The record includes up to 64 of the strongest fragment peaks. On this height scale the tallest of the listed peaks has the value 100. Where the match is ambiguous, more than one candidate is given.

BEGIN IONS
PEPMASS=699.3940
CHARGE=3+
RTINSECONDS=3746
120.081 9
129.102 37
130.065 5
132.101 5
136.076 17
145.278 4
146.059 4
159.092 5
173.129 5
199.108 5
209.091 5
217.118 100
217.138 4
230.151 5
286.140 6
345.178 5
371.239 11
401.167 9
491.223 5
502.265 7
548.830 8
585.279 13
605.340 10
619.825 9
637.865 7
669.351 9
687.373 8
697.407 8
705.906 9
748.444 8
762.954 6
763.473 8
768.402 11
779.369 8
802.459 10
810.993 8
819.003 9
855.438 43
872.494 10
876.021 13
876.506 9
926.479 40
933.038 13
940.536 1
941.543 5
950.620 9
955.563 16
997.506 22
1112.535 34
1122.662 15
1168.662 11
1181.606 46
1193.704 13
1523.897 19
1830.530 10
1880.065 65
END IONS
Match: TKDAGTIAGLNVLRIINEPT, probability 0.99
Modifications: none; Chemical formula: C91H158N26O30; Mass error: -1.7 ppm; Cleavages seen: 10 of 19; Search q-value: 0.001; Protein's organism: Homo sapiens; Observed mass: 2095.160 Da; Stretches of unproven order: T1-K2, A4-I7, A8-L10, N11-V12, L13-R14, P19-T20
Peak labels:
y2: 217.12
y8: 955.56
y10: 1168.66
y17++: 876.51
b2: 230.15
b3: 345.18
b7: 687.37
b14++: 705.91
b15: 1523.90
b16++: 819.00
b17++: 876.02
b18: 1880.07
b18++: 940.54
y2-H2O: 199.11
b7-H2O: 669.35

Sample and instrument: The sample was taken from Homo sapiens. Digestion: none; peptides measured without protease treatment. Instrument | Q Exactive.